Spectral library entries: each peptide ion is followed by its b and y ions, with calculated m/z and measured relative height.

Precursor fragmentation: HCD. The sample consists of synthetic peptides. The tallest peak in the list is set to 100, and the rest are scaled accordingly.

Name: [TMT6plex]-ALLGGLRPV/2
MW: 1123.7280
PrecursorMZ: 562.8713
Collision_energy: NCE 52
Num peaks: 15
118.086 2 y1
215.139 92 y2
271.176 3 y5^2
301.207 100 b1
371.240 5 y3
414.291 84 b2
455.805 2 b7^2
527.375 25 b3
541.346 3 y5
584.397 40 b4
598.367 6 y6
641.418 47 b5
711.451 7 y7
754.502 4 b6
824.535 4 y8

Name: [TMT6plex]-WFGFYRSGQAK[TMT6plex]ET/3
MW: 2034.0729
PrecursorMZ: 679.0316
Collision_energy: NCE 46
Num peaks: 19
120.066 6 y1
416.250 100 b1
543.790 6 b6^2
553.312 2 y8^2
563.318 42 b2
606.366 21 y3
615.817 2 b8^2
620.339 90 b3
677.403 23 y4
679.846 3 b9^2
708.378 3 y10^2
736.888 5 y11^2
767.408 58 b4
805.462 3 y5
810.423 5 y12^2
862.483 11 y6
930.471 16 b5
949.515 15 y7
1429.721 2 b10

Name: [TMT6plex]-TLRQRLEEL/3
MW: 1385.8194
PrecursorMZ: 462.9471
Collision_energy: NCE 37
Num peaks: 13
132.102 100 y1
261.145 5 y2
300.705 47 b3^2
331.218 58 b1
364.734 16 b4^2
442.785 21 b5^2
444.302 37 b2
472.270 11 y7^2
563.848 11 b7^2
628.370 11 b8^2
659.372 5 y5
728.462 5 b4
787.431 21 y6

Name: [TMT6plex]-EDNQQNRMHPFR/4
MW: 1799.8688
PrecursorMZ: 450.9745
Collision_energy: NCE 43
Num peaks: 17
175.119 100 y1
210.124 32 y3^2
278.653 3 y4^2
322.187 67 y2
359.213 43 b1
419.240 91 y3
474.240 84 b2
479.245 5 y7^2
556.299 14 y4
557.776 13 b7^2
588.283 20 b3
607.304 5 y9^2
623.296 4 b8^2
687.340 5 y5
716.341 6 b4
844.400 4 b5
958.443 6 b6

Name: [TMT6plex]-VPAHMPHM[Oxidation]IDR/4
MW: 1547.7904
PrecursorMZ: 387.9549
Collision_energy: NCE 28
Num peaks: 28
175.119 24 y1
275.636 8 y4^2
290.146 24 y2
317.697 75 b4^2
329.239 100 b1
333.851 42 b7^3
344.166 39 y5^2
351.497 19 y8^3
382.863 12 b8^3
383.218 38 b5^2
392.692 41 y6^2
403.230 44 y3
407.527 4 y10^3
426.291 5 b2
431.744 13 b6^2
458.212 15 y7^2
458.900 2 b10^3
497.328 87 b3
500.273 33 b7^2
526.742 10 y8^2
550.265 17 y4
562.260 2 y9^2
573.791 1 b8^2
610.787 1 y10^2
634.387 9 b4
687.324 3 y5
765.428 10 b5
784.377 10 y6

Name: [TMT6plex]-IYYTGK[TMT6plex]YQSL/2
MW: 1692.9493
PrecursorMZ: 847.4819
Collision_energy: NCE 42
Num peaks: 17
132.102 3 y1
219.134 1 y2
343.254 100 b1
347.193 1 y3
506.318 59 b2
592.858 16 b6^2
669.381 27 b3
674.389 6 b7^2
738.419 6 b8^2
770.429 15 b4
781.935 1 b9^2
827.450 10 b5
867.514 5 y5
924.535 12 y6
1025.583 12 y7
1188.646 8 y8
1351.710 10 y9

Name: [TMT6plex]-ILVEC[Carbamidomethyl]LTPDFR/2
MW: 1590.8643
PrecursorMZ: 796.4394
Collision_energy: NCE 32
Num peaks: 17
175.119 7 y1
322.187 100 y2
343.254 35 b1
456.338 15 b2
534.267 5 y4
555.407 12 b3
635.315 2 y5
684.449 10 b4
748.399 2 y6
844.480 7 b5
908.429 5 y7
957.564 7 b6
1037.472 6 y8
1058.612 12 b7
1136.541 6 y9
1270.691 23 b9
1417.760 2 b10

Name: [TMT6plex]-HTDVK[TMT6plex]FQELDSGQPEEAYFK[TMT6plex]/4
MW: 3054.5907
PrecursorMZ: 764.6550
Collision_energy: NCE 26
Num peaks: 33
343.707 4 y3^2
376.276 27 y1
481.938 2 b8^3
519.633 1 b9^3
520.319 4 b5^2
523.344 52 y2
556.795 42 y7^2
557.975 6 b10^3
583.304 2 b3
586.986 1 b11^3
593.853 2 b6^2
605.993 1 b12^3
648.679 18 b13^3
657.882 4 b7^2
681.030 1 b14^3
686.407 37 y3
722.403 6 b8^2
724.044 14 b15^3
757.445 22 y4
767.058 27 b16^3
778.945 7 b9^2
790.737 19 b17^3
836.459 14 b10^2
845.092 2 b18^3
879.975 3 b11^2
886.487 11 y5
908.486 8 b12^2
972.515 100 b13^2
1015.530 2 y6
1085.563 4 b15^2
1112.583 9 y7
1150.084 3 b16^2
1185.603 6 b17^2

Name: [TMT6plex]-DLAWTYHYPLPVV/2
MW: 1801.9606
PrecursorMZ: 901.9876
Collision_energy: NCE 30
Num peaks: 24
217.155 3 y2
314.207 76 y3
345.197 6 b1
427.292 4 y4
458.281 5 b2
524.344 23 y5
529.318 10 b3
544.792 25 y9^2
558.787 100 b7^2
640.319 89 b8^2
687.408 14 y6
688.845 25 b9^2
715.398 11 b4
745.388 72 b10^2
793.914 2 b11^2
816.445 25 b5
824.466 2 y7
843.448 16 b12^2
979.509 50 b6
1088.578 12 y9
1116.568 41 b7
1279.631 32 b8
1376.684 2 b9
1489.768 9 b10

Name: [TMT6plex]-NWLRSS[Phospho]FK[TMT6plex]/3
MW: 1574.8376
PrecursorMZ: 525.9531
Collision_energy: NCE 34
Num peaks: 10
344.213 24 b1
376.276 99 y1
400.242 80 b4^2
443.758 21 b5^2
523.344 100 y2
523.784 5 y6^2
527.258 12 b6^2
530.292 69 b2
616.823 6 y7^2
643.377 32 b3

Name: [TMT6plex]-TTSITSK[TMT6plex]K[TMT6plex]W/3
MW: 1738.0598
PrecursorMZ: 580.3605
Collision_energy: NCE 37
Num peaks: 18
331.218 52 b1
432.266 29 b2
460.310 11 y3^2
503.826 25 y4^2
519.298 56 b3
554.350 53 y5^2
562.355 59 y2
589.363 31 b7^2
610.892 24 y6^2
632.382 46 b4
654.408 56 y7^2
704.932 100 y8^2
733.429 41 b5
820.461 21 b6
919.613 9 y3
1006.645 21 y4
1107.693 32 y5
1307.809 6 y7

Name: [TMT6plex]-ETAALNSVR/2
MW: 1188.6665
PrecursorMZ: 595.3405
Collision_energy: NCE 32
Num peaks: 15
175.119 100 y1
274.187 7 y2
359.213 47 b1
361.219 7 y3
460.260 13 b2
531.298 20 b3
588.346 13 y5
602.335 60 b4
659.383 13 y6
715.419 47 b5
730.421 20 y7
829.462 27 b6
831.468 53 y8
916.494 40 b7
1015.562 20 b8

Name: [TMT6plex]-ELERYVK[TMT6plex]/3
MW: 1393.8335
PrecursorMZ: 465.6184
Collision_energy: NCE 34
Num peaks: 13
238.176 3 y2^2
359.213 19 b1
376.276 100 y1
379.224 51 b4^2
397.758 43 y4^2
460.756 11 b5^2
462.279 5 y5^2
472.297 32 b2
475.344 52 y2
510.290 9 b6^2
518.821 27 y6^2
601.339 29 b3
638.407 35 y3

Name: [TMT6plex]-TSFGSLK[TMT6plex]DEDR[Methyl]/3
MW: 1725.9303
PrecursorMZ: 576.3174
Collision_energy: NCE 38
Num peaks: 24
189.135 100 y1
304.162 49 y2
331.218 15 b1
418.250 11 b2
433.204 47 y3
453.248 3 y5^2
509.790 4 y6^2
548.231 6 y4
553.306 3 y7^2
565.318 7 b3
581.817 8 y8^2
590.361 14 b7^2
622.340 9 b4
647.874 56 b8^2
655.351 10 y9^2
698.867 24 y10^2
709.372 12 b5
712.395 29 b9^2
769.909 55 b10^2
822.456 4 b6
905.489 2 y5
1018.573 1 y6
1162.627 1 y8
1309.695 1 y9